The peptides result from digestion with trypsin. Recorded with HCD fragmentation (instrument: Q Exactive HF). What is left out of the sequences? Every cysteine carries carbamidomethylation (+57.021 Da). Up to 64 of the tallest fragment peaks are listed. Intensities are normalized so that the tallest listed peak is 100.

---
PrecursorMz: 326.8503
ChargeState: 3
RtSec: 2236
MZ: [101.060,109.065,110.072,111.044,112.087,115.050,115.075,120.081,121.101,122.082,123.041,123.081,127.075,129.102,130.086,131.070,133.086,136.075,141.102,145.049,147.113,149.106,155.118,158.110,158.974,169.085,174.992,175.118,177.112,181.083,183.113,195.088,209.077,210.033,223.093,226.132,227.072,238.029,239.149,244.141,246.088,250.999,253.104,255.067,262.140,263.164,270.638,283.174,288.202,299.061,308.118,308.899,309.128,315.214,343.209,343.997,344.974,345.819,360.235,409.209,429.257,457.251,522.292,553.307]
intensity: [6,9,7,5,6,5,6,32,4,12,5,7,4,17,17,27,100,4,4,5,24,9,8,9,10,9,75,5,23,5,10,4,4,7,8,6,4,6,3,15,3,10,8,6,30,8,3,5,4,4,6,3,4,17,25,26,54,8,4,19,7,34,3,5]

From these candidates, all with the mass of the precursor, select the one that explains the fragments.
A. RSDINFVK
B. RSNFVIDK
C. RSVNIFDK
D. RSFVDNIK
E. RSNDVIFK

C, namely RSVNIFDK.

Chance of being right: 0.99
Peak assignments: 147.113 y1+, 262.140 y2+, 409.209 y3+, 522.292 y4+, 244.141 b2+, 343.209 b3+, 457.251 b4+, 129.102 y1-H2O+, 130.086 y1-NH3+, 226.132 b2-H2O+, 553.307 b5-NH3+, 315.214 a3+, 429.257 a4+, 112.087 R-NH3 immonium, 120.081 F immonium